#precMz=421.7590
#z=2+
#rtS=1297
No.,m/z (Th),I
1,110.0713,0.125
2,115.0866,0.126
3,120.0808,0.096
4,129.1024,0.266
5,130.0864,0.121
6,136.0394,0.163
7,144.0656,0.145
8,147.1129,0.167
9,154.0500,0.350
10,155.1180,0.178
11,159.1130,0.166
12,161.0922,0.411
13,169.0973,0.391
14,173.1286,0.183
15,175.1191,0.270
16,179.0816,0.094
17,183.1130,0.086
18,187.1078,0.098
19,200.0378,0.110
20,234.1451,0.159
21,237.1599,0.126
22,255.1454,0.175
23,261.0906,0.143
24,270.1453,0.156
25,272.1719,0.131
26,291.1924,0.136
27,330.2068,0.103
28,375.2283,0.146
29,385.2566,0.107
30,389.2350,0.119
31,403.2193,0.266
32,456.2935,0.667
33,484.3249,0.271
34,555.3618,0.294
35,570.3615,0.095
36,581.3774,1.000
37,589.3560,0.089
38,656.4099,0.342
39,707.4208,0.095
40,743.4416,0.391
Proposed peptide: VSTVALPR, 99%
Precursor mass error: +1.5 ppm
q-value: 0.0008
Source protein: trypsin (Prss3b, Q9CPN9)
Position in protein: 124-131
Protein's organism: Mus musculus
Ion assignments:
456.2935 y4
169.0973 b2-H2O
743.4416 y7
656.4099 y6
555.3618 y5
175.1191 y1
255.1454 y2-NH3
159.1130 a2
270.1453 b3-H2O
272.1719 y2
385.2566 y3
187.1078 b2

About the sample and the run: Organism of origin: Mus musculus. The enzyme used for digestion was trypsin. Ions fragmented via HCD.